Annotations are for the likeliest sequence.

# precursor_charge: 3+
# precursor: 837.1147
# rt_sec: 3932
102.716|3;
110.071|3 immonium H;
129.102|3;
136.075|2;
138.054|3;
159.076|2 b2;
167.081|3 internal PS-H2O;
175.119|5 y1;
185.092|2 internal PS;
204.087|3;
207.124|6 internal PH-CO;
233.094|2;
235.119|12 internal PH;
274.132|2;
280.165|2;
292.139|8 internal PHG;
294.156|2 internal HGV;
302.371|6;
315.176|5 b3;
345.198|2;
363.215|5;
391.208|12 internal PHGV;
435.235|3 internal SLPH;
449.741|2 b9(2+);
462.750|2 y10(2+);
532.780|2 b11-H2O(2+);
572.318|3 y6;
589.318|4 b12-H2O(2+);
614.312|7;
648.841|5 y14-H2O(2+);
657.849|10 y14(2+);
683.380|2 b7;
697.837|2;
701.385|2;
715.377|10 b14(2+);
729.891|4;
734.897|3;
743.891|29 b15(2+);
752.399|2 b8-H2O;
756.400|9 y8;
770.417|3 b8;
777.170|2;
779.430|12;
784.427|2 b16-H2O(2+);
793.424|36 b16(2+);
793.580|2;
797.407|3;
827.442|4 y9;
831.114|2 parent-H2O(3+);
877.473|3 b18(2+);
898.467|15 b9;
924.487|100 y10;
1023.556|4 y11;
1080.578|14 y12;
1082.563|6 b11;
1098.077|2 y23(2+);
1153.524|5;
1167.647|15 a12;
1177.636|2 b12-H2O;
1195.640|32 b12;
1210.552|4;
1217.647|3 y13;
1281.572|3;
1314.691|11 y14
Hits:
- ASRPLSASQPSLPHGVPAPSPAASAR	confident, 99%
Calculated mass: 2508.3197 Da; Bonds covered: 15 of 25; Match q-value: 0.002; Protein: Potassium/sodium hyperpolarization-activated cyclic nucleotide-gated channel 2 (Hcn2, O88703); Organism: Mus musculus; Neutral mass: 2508.322 Da; Residues the ladder does not order: A1-S2, P4-A7, P10-S11, P19-S20, P21-A25

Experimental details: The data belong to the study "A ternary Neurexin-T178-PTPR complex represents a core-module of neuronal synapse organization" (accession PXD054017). The study's record names Mus musculus and Rattus norvegicus. Sample conditions: material: brain membrane fraction; treatment: none (input membranes); method: Q Exactive HF-X, HCD top25. Protease: trypsin. The fragmentation method was HCD.